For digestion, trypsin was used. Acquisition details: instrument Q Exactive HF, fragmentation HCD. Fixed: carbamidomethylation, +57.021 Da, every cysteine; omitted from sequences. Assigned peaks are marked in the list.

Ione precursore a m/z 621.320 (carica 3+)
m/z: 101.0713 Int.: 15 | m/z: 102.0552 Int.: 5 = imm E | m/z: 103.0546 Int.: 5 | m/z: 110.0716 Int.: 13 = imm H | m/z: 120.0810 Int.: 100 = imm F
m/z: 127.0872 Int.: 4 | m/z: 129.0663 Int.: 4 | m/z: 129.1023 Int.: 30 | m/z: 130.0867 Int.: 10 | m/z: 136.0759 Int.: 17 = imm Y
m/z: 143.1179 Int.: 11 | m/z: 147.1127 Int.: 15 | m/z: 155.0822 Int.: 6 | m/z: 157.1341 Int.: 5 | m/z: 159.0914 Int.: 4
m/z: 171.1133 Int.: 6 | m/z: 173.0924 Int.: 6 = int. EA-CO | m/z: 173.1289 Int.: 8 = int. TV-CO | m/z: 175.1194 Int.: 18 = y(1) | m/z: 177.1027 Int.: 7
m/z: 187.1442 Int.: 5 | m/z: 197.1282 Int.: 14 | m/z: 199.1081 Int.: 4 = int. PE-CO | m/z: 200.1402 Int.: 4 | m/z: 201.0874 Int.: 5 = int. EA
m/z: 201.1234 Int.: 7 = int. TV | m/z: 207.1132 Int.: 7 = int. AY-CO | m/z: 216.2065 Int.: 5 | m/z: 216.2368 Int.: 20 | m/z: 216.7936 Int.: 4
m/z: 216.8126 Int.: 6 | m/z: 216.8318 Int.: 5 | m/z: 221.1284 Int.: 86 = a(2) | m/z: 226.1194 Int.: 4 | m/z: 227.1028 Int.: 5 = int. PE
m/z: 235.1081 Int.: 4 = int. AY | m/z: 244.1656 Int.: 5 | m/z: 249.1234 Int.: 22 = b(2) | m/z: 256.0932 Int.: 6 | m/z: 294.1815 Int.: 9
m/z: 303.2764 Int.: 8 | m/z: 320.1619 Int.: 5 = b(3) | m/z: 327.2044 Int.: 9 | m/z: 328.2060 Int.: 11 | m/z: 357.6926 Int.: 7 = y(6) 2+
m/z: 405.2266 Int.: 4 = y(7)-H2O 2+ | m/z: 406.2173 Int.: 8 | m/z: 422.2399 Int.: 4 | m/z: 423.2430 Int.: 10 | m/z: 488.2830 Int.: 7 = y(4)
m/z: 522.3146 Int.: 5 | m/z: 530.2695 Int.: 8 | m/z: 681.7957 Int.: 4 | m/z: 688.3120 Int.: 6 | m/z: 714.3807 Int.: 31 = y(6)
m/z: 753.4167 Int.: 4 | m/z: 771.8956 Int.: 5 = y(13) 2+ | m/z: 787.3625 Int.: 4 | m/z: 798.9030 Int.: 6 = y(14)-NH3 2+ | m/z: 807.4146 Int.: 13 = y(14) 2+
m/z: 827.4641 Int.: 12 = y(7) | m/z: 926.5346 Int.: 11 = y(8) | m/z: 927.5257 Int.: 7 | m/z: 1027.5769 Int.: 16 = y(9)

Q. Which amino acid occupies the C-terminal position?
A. Arginine (R).

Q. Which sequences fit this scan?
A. {"TFAYTNHTVLPEALER": "very high"}